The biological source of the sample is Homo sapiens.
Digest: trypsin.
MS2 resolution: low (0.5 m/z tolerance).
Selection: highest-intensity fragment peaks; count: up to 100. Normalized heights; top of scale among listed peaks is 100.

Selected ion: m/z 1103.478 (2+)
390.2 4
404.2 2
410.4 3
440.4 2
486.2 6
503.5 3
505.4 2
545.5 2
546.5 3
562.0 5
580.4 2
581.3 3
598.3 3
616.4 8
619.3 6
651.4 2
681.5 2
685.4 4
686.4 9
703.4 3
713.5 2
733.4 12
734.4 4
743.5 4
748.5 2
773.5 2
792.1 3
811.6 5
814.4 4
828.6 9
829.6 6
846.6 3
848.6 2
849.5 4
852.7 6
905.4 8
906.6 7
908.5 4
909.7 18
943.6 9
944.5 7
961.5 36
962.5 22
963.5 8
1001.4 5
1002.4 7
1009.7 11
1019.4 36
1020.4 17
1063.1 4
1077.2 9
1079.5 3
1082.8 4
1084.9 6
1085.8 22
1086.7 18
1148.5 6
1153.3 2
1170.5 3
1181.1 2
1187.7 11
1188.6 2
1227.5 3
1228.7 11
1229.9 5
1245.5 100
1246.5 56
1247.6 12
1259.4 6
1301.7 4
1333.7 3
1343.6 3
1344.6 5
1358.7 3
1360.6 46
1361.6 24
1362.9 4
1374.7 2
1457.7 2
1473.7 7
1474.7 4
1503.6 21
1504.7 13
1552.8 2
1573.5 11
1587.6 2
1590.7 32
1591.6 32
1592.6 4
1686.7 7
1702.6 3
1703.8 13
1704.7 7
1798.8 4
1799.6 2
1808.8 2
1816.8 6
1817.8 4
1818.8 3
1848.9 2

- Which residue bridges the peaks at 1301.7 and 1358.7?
  gap=57.0; residue=glycine (G); residue mass=57.0

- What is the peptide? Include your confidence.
  TSSLNLSE[Methyl]DPEGGGDNNDSQR
Confidence: 90%

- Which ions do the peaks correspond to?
  - 390.2: y3
- 486.2: b5-NH3
- 505.4: y4
- 598.3: b6-H2O
- 616.4: b6
- 619.3: y5
- 685.4: b7-H2O
- 686.4: b7-NH3
- 703.4: b7
- 733.4: y6
- 734.4: y6 iso1
- 828.6: b8-H2O
- 846.6: b8
- 905.4: y8
- 909.7: y17^2
- 961.5: b9
- 1001.4: y10-H2O
- 1002.4: y10-NH3
- 1009.7: y19^2
- 1019.4: y10
- 1020.4: y10 iso1
- 1148.5: y11
- 1170.5: b11-NH3
- 1187.7: b11
- 1188.6: b11 iso1
- 1245.5: y12
- 1246.5: y12 iso1
- 1301.7: b13
- 1343.6: y13-NH3
- 1358.7: b14
- 1360.6: y13
- 1361.6: y13 iso1
- 1473.7: b15
- 1474.7: b15 iso1
- 1503.6: y14
- 1504.7: y14 iso1
- 1590.7: y15
- 1591.6: y15 iso1
- 1686.7: y16-NH3
- 1703.8: y16
- 1704.7: y16 iso1
- 1798.8: b18-H2O
- 1799.6: b18-H2O iso1
- 1816.8: b18

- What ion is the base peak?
  Ion y12 is the peak at m/z 1245.5: the last 12 residues (PEGGGDNNDSQR), charge 1+.

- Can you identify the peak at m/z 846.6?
  The peak at m/z 846.6 comes from b8, that is, the first 8 residues (TSSLNLSE), charge 1+.

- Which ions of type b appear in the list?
  b6, b7, b8, b9, b11, b13, b14, b15 and b18.